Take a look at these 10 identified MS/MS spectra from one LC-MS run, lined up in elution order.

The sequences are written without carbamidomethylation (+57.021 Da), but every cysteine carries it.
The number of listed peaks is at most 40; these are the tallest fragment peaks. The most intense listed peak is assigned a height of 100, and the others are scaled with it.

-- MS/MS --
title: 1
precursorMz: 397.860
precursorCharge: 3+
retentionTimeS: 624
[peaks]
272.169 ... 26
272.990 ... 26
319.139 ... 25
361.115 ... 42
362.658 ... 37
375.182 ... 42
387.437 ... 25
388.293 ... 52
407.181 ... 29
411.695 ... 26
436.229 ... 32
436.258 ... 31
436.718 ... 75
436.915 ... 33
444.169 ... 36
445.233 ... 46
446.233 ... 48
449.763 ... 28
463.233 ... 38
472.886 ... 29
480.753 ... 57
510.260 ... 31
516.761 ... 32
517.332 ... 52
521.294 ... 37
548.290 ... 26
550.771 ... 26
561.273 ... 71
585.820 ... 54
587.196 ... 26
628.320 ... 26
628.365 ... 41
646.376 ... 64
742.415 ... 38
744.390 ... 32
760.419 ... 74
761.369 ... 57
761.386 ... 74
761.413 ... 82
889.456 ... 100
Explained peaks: y3 +LKK (388.29), y4 +E (517.33), y5 +E (646.38), y6 +N (760.42), y7 +E (889.46), y7²⁺ (445.23), y8²⁺ +A (480.75), y5-H2O (628.37), y6-H2O (742.42), y7-H2O²⁺ (436.23), y7-NH3²⁺ (436.72), int CAE (361.12), int AENE (444.17)
Putative IDs:
1. ACAENEELKK: 99%

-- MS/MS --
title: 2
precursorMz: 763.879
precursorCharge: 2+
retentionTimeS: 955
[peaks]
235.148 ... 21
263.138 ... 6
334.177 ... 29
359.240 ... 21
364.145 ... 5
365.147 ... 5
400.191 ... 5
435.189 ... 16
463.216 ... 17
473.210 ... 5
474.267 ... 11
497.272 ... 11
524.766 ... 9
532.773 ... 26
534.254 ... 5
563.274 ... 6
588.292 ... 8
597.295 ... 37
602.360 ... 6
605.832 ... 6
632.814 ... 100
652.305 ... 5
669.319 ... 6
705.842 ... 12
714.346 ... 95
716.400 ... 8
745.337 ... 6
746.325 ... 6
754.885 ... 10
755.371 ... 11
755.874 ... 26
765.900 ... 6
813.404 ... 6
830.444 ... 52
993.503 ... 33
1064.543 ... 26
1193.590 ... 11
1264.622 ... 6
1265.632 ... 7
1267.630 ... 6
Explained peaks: y3 +AIR (359.24), y4 +D (474.27), y5 +K (602.36), y6 +N (716.40), y7 +N (830.44), y8 +Y (993.50), y9 +A (1064.54), y9²⁺ (532.77), y10 +E (1193.59), y10²⁺ (597.30), y11 +A (1264.62), y11²⁺ (632.81), y12²⁺ +Y (714.35), b2 +VY (263.14), b3 +A (334.18), b4 +E (463.22), b5 +A (534.25), y10-H2O²⁺ (588.29), precursor-NH3²⁺ (755.37), int YAE (364.15), int YAEA (435.19), y11 isotope (1265.63)
Putative IDs:
1. VYAEAYNNKDAIR: 99%

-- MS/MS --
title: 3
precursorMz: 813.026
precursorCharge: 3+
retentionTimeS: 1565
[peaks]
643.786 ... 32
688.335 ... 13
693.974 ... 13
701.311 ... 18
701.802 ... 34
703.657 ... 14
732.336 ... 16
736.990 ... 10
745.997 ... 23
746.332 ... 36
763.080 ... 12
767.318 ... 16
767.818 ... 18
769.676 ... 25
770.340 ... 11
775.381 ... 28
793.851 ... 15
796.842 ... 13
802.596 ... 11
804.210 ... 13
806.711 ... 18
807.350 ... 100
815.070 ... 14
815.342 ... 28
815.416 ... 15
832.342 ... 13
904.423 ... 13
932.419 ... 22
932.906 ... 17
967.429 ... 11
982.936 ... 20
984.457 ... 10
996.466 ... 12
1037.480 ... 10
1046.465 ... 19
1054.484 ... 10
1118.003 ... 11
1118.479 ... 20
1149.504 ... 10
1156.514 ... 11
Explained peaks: y7 (775.38), y8 +E (904.42), y10 +NM (1149.50), y11²⁺ +H (643.79), y19²⁺ (1118.00), b12²⁺ (701.80), b13²⁺ +M (767.32), precursor-NH3³⁺ (807.35), b13²⁺ isotope (767.82)
Putative IDs:
1. MAEDKNYLADHNMEWNGGSVR: 90%

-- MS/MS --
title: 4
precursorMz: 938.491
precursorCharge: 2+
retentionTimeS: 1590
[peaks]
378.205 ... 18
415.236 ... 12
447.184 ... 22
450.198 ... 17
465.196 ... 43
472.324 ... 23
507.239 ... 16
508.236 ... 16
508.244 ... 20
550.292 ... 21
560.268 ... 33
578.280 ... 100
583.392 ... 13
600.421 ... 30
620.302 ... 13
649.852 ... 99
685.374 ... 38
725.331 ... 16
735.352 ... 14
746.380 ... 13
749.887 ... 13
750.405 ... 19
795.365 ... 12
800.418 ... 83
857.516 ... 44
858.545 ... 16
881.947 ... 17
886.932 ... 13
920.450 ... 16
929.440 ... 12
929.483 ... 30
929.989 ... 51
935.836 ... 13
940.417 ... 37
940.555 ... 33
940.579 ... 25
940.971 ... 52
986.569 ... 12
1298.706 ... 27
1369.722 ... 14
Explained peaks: y4 (472.32), y5 +K (600.42), y8 +AAD (857.52), y9 +E (986.57), y12 +PSQ (1298.71), y12²⁺ (649.85), y13 +A (1369.72), y13²⁺ (685.37), y14²⁺ +E (749.89), y15²⁺ +T (800.42), y16²⁺ +Y (881.95), b3 +IYT (378.21), b4 +E (507.24), b5 +A (578.28), y5-NH3 (583.39), b5-H2O (560.27), precursor-H2O²⁺ (929.48), precursor-NH3²⁺ (929.99), int YTEA (465.20)
Putative IDs:
1. IYTEAPSQEAADKLALR: 99%

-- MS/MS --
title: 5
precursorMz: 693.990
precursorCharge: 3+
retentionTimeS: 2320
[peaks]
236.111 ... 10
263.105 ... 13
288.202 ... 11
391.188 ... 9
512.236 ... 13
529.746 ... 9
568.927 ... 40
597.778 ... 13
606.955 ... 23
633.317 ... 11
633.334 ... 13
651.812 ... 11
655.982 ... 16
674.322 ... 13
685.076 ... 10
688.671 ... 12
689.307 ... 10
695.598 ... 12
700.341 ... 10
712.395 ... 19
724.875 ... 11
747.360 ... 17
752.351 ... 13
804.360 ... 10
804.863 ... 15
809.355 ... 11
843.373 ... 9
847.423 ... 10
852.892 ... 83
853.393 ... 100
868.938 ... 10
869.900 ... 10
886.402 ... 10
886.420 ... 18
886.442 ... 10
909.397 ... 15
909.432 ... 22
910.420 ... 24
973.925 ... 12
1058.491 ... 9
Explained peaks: y2 +LR (288.20), y5 +SEE (633.32), y6 +N (747.36), y7 +Y (910.42), y9²⁺ +HF (597.78), y12²⁺ +HFE (804.36), y13²⁺ +P (852.89), y13³⁺ (568.93), y14²⁺ +L (909.43), b2 +DF (263.11), b7 (886.40), b8²⁺ +H (512.24), y12²⁺ isotope (804.86), y13²⁺ isotope (853.39)
Putative IDs:
1. DFLPHFEHFYNSEELR: 99%

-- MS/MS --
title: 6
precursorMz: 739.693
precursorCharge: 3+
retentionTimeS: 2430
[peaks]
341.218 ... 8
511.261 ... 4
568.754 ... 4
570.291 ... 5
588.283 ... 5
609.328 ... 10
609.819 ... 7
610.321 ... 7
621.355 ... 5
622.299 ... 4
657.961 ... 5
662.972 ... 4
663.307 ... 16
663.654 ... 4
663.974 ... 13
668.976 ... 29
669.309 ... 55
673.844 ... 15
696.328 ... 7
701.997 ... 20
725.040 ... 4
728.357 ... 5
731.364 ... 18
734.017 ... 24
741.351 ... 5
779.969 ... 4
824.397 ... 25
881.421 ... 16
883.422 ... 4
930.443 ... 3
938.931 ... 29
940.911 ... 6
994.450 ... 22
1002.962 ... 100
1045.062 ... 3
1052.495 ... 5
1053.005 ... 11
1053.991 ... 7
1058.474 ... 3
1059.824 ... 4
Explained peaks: y4 (621.36), y7²⁺ +RED (511.26), y9²⁺ +PV (609.33), y10²⁺ +E (673.84), y11²⁺ +D (731.36), y12²⁺ +W (824.40), y13²⁺ +N (881.42), y14²⁺ +D (938.93), y15²⁺ +Q (1002.96), y15³⁺ (668.98), y16²⁺ +V (1052.50), y16³⁺ (702.00), b3 +LVQ (341.22), b5 +DN (570.29), b12²⁺ (741.35), y15-NH3²⁺ (994.45), precursor-NH3³⁺ (734.02), y15³⁺ isotope (669.31), y16²⁺ isotope (1053.01)
Putative IDs:
1. LVQDNWDEPVREDWIFR: 99%

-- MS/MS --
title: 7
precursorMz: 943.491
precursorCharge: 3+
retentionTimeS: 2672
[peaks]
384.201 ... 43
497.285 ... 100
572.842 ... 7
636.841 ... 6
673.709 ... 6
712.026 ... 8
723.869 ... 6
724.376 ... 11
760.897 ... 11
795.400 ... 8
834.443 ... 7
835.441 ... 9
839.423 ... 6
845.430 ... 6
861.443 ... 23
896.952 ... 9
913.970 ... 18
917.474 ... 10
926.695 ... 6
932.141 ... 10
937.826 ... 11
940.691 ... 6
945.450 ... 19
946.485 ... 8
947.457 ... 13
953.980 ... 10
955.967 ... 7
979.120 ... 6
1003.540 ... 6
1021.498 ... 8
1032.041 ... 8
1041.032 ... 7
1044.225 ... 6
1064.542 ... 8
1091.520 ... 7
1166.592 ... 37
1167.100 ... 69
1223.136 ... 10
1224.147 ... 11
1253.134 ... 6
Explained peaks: y9 (1003.54), y18²⁺ (1032.04), y21²⁺ +PGD (1166.59), y22²⁺ +I (1223.14), y23³⁺ +H (861.44), b3 +FVH (384.20), b4 +I (497.29), b13²⁺ (760.90), b19²⁺ (1041.03), precursor-NH3³⁺ (937.83), y21²⁺ isotope (1167.10)
Putative IDs:
1. FVHIPGDLDYILHFASPASPIDYLK: 90%

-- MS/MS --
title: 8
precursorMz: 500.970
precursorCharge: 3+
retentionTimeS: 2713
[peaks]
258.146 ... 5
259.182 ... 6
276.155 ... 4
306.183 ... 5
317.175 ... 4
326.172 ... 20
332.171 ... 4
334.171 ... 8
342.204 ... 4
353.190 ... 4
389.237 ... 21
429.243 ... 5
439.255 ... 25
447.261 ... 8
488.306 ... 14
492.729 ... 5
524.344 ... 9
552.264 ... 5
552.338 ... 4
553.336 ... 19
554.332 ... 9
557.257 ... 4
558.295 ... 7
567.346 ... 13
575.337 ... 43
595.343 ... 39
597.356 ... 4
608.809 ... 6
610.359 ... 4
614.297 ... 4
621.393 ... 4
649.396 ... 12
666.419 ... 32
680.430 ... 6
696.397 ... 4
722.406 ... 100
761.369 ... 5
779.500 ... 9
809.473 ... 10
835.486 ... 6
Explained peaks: y2 +EK (276.16), y3 +L (389.24), y4 +V (488.31), y5 +S (575.34), y6 +F (722.41), y7 +I (835.49), b5 (553.34), b6 +L (666.42), b7 +I (779.50), y2-H2O (258.15), y6-NH3²⁺ (353.19), b6-NH3 (649.40), int PID (326.17), int PIDL (439.26), int IFSV (447.26), int PIDLI (552.34)
Putative IDs:
1. VKPIDLIFSVLEK: 99%

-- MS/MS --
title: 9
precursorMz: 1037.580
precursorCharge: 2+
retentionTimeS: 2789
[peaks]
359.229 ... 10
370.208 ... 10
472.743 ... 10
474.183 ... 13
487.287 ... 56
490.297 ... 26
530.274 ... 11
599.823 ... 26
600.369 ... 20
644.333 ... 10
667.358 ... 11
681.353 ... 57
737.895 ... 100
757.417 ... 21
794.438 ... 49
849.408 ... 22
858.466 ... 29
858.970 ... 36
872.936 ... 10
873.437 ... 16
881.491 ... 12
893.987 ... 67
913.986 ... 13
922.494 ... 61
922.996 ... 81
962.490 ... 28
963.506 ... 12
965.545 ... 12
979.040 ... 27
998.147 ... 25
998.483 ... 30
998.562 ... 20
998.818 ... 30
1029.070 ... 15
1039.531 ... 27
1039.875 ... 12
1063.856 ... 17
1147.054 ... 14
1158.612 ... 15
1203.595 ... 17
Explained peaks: y4 (359.23), y5 +Q (487.29), y6 +I (600.37), b7 (644.33), b8 +I (757.42), b10 +QI (998.56), b12²⁺ +AE (599.82), b13²⁺ +Y (681.35), b14²⁺ +L (737.90), b15²⁺ +I (794.44), b16²⁺ +Q (858.47), b17²⁺ +A (893.99), b18²⁺ +G (922.49), b19²⁺ +L (979.04), b18-NH3²⁺ (913.99), precursor-NH3²⁺ (1029.07), int IQAG (370.21), b16²⁺ isotope (858.97), b18²⁺ isotope (923.00)
Putative IDs:
1. KGAATNTIQIAEYLIQAGLV: 99%
Further peaks fit a co-eluting peptide: YVGGVSANTLPVPMMNIINGGSHSDAPIAFQEFMIFPVK, 4+, precursor 1038.02. Ions: y4 (490.30), b9 (849.41), y7 (881.49), b10 (962.49), b12 (1158.61)

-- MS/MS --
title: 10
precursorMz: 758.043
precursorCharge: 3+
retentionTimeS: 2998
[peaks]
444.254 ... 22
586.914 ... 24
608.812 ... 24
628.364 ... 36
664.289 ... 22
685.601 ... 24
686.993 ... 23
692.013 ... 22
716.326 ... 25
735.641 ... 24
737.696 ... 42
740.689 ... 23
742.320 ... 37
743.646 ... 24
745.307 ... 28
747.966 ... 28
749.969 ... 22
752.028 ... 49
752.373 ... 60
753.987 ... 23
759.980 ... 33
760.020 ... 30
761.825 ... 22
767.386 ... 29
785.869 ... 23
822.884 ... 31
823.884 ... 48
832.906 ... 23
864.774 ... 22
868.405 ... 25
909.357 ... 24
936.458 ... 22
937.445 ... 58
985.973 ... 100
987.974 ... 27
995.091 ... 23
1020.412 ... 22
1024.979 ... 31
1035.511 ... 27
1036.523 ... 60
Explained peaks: y7 (767.39), y14²⁺ (822.88), y16²⁺ +NL (936.46), y17²⁺ +V (985.97), y18²⁺ +V (1035.51), b6 (628.36), precursor-H2O³⁺ (752.03), precursor-NH3³⁺ (752.37)
Putative IDs:
1. TTVVNLTQHSYFNLSGDFTK: 90%

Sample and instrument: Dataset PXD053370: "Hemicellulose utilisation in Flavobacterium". The origin of the sample is Flavobacterium sp. F52. The sample: strain: DSM2064 (UW101); material: whole cells; medium: minimal A medium with xyloglucan. Proteins were cut into peptides with trypsin. Run on Orbitrap Fusion.